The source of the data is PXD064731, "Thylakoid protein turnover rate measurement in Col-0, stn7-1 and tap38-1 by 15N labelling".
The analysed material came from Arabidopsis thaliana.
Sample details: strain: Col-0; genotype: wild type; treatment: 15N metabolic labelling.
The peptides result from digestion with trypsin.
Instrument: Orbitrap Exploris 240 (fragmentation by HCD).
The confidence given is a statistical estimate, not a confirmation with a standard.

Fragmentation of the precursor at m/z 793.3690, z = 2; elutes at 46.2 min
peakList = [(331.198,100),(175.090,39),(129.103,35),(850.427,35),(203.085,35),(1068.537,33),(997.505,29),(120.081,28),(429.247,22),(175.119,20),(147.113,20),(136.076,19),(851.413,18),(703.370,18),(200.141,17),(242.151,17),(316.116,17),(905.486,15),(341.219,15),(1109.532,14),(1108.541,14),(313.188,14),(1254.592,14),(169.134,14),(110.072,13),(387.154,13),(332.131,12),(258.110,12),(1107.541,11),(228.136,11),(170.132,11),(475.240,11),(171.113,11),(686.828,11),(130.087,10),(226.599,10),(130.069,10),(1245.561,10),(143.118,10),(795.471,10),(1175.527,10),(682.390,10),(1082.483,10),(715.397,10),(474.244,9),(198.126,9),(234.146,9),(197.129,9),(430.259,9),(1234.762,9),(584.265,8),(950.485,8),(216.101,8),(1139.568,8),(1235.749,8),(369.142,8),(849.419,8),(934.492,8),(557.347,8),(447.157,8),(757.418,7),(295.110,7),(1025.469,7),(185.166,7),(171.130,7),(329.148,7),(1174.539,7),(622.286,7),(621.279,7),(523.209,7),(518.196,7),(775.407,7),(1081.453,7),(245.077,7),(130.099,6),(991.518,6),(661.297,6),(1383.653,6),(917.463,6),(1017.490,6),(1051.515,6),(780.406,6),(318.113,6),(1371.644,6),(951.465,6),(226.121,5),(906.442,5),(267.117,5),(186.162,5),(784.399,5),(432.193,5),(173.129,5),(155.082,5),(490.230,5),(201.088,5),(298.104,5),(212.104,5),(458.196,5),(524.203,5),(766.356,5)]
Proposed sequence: MAEDAAFFGDTVPSK [high]
Error: +6.6 ppm
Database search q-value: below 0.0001
Stretches of unproven order: M1-A2, G9-T11
Labelled peaks: y3 at 331.198, a2 at 175.090, y1-H2O at 129.103, y8 at 850.427, b2 at 203.085, y10 at 1068.537, y9 at 997.505, imm. F at 120.081, y1 at 147.113, y7 at 703.370, int. AED at 316.116, y3-H2O at 313.188, y12 at 1254.592, int. AEDA at 387.154, b3 at 332.131, int. DAA at 258.110, y1-NH3 at 130.087, y2 at 234.146, y4 at 430.259, y11 at 1139.568, b4 at 447.157, b5 at 518.196, y13 at 1383.653, y10-NH3 at 1051.515, int. AED-H2O at 298.104